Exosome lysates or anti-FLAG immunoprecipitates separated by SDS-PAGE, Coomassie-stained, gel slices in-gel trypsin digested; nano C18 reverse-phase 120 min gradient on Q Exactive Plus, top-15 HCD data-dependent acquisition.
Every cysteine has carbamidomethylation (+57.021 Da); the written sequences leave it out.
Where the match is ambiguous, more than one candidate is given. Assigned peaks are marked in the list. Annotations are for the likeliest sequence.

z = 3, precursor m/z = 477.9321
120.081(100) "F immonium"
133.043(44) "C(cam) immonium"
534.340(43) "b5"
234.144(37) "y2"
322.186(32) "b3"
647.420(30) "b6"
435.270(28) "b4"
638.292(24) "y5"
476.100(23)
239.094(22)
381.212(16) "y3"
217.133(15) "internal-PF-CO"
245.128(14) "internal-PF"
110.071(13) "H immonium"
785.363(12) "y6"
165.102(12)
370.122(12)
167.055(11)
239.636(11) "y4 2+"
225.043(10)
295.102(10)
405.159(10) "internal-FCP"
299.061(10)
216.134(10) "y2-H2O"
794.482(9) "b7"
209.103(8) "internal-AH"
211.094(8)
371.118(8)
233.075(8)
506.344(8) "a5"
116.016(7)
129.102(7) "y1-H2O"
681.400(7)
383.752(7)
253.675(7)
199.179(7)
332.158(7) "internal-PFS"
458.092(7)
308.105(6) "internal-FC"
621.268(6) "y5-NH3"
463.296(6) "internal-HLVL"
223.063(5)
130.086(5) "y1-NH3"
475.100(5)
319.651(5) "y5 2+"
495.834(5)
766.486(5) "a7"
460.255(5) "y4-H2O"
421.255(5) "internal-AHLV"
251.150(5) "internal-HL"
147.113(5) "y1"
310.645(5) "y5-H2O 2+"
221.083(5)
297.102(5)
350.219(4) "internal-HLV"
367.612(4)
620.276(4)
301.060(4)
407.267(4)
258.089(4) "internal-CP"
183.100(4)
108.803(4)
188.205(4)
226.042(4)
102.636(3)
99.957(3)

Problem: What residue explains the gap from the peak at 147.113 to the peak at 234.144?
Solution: Observed 87.031, residue mass 87.032, matched to serine (S).

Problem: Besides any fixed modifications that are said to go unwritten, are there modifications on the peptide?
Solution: None to report.

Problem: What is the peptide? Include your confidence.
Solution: LAHLVLFCPFSK
Confidence in the match: very strong, 99%

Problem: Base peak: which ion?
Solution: m/z 120.081 is F immonium: the immonium ion of phenylalanine.

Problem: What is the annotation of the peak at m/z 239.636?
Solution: m/z 239.636 corresponds to y4 2+, i.e. the last 4 residues (PFSK), charge 2+.

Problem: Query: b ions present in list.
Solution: b3, b4, b5, b6 and b7.